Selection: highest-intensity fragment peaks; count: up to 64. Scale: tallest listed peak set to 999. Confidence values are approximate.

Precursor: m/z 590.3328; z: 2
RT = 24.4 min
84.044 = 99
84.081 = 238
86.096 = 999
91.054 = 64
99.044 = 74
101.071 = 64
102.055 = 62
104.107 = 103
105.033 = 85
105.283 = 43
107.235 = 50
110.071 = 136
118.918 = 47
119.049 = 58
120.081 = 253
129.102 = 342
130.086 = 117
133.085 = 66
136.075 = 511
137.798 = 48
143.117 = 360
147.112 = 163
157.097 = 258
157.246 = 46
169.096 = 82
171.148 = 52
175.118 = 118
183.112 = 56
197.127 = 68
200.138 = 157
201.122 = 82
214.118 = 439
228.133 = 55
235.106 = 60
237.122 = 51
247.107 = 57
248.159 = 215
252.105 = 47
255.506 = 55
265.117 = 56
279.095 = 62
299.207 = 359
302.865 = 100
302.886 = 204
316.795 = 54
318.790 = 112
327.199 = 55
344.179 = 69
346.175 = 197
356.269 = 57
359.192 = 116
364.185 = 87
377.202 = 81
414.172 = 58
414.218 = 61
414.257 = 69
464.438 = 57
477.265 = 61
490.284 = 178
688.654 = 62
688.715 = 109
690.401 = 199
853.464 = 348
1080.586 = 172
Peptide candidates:
  VGGIYTVLQ[+0.9840]TK 99%
PTMs: deamidation on Q9
Chemical formula: C54H90N12O17
Calculated monoisotopic mass: 1178.6547 Da
Intensity explained: 62%
Protein: Glycogen [starch] synthase, muscle (Gys1, Q9Z1E4)
Location: 40-50
Species: Mus musculus
Measured neutral mass: 1178.651 Da
Order taken from the database: T6-V7
Annotation:
- 86.096: Imm-L/I
- 136.075: Imm-Y
- 214.118: b3
- 299.207: a4
- 853.464: y7
- 129.102: a2
- 157.097: b2
- 84.081: Imm-K-NH3
- 248.159: y2
- 690.401: y6
- 346.175: int YTV-H2O
- 490.284: y4
- 1080.586: y10
- 147.112: y1
- 130.086: y1-NH3
- 359.192: y3-H2O
- 364.185: int YTV
- 201.122: int TV
- 377.202: y3
- 344.179: int LQ[+0.9840]T
- 247.107: int YT-H2O
- 265.117: int YT
- 183.112: int TV-H2O
- 228.133: int GGI
- 327.199: b4
- 237.122: int YT-CO

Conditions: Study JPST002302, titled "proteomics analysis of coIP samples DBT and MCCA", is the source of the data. The biological material was derived from Mus musculus. Conditions of this sample: treatment: anti-DBT antibody pull-down. The proteins were cleaved with trypsin. MS instrument: Q Exactive | fragmentation: HCD.